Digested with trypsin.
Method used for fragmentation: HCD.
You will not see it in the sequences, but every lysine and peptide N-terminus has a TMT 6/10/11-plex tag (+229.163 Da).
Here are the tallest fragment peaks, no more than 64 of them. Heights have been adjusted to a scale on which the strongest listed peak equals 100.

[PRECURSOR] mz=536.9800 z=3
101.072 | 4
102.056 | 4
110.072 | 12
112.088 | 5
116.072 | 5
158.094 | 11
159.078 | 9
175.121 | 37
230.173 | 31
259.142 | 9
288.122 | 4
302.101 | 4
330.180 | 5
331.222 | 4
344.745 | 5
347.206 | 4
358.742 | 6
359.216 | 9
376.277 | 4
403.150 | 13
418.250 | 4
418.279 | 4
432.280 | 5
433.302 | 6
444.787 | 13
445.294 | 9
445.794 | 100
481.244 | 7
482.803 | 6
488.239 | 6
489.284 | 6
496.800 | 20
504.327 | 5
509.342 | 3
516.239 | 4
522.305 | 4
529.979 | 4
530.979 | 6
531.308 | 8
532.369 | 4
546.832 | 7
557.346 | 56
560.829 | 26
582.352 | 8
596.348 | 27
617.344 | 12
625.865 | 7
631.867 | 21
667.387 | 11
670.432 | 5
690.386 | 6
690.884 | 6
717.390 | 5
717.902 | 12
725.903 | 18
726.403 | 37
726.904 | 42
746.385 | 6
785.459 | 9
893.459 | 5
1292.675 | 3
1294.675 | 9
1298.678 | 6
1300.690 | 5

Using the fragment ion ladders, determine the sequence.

Given a precursor m/z of 536.9800 and a charge of 3+, the neutral mass equals 1607.918 Da.

y ions in order from the C-terminus, measured from water plus a proton (19.018):
y1 175.121: +156.103 = R
y3 347.206: +172.085 = possibly A + T (order not shown)
y4 418.250: +71.044 = A
y5 489.284: +71.034 = A
y6 617.344: +128.060 = Q
y7 746.385: +129.041 = E
y8 893.459: +147.074 = F
How far from the last y ion to MH+? 715.47 = possibly E + K(+229.16), after taking off the terminal +229.16 (order not shown)

Putting the steps together: [715.47]FEQAA[172.085]R. This is not a full sequence.

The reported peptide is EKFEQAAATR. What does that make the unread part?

715.47: (tmt)-EK(tmt), 715.463 by calculation
172.085: AT, 172.085 by calculation
The whole peptide comes to 1607.904 Da, against 1607.918 measured.

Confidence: 99%
Matched peaks: 175.12 y1 | 347.21 y3 | 418.25 y4 | 489.28 y5 | 617.34 y6 | 746.39 y7 | 893.46 y8 | 625.87 y9(2+) | 359.22 b1 | 358.74 b2(2+) | 432.28 b3(2+) | 496.80 b4(2+) | 560.83 b5(2+) | 596.35 b6(2+) | 631.87 b7(2+) | 667.39 b8(2+) | 158.09 y1-NH3 | 259.14 y2-NH3 | 330.18 y3-NH3 | 331.22 a1 | 530.98 precursor-H2O(3+) | 531.31 precursor-NH3(3+) | 101.07 Imm-Q | 102.06 Imm-E | 112.09 Imm-R-NH3 | 230.17 whole tag